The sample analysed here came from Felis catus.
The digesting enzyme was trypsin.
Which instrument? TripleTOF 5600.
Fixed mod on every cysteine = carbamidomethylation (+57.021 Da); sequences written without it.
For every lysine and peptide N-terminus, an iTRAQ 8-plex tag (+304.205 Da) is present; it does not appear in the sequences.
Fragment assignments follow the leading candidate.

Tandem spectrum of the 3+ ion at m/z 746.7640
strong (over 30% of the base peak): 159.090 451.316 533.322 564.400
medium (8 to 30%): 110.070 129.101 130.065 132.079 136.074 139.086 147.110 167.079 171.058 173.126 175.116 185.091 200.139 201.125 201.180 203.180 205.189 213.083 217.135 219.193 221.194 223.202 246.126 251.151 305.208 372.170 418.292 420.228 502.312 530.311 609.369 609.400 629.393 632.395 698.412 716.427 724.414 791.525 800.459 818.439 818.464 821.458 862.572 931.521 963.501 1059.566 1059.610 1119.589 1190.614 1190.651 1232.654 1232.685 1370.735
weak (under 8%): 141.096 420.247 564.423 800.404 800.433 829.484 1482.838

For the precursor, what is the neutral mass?
Neutral mass: 2237.270 Da; formula: (m/z − 1.00728) × 3.

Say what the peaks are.
159.090: imm(W), 418.292: b(1), 451.316: y(1), 533.322: b(2), 564.400: y(2), 791.525: y(4), 800.433: b(5)-H2O, 818.464: b(5), 862.572: y(5), 1059.610: b(7), 1190.651: b(8)

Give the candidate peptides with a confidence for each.
IDPSTLQMWANILK 99%

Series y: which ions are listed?
y1, y2, y4 and y5.

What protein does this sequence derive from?
UDP-N-acetylglucosamine--peptide N-acetylglucosaminyltransferase 110 kDa subunit (OGT, A0ABI7X0A3), residues 853 to 866.